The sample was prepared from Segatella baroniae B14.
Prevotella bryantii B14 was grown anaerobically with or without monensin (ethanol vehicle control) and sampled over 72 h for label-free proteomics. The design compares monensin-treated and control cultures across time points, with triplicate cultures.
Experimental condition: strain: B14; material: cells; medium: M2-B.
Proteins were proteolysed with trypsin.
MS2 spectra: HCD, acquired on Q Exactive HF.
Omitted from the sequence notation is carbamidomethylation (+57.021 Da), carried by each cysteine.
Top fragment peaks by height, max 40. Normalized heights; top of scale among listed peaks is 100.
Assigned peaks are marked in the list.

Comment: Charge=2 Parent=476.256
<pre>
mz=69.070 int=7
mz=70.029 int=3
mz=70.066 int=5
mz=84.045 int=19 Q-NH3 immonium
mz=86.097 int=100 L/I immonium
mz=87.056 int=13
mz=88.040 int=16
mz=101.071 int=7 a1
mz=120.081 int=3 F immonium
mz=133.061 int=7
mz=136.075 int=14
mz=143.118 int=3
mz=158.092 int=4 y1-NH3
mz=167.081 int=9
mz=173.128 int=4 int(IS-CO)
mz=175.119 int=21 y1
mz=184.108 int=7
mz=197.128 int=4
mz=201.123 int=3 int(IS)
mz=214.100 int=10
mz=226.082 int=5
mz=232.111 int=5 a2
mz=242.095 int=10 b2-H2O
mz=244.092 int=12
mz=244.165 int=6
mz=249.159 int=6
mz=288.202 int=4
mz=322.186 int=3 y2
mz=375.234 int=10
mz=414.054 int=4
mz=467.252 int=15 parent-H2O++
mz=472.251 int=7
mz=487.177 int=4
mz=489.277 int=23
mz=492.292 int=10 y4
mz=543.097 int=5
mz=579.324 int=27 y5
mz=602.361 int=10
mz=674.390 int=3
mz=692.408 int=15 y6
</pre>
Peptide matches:
1. QMISGLFR, very strong
Calculated monoisotopic mass: 950.5008 Da
Share of listed intensity explained: 55%
Cleavages seen: 5 of 7
Neutral mass: 950.497 Da
Stretches of unproven order: Q1-M2, G5-L6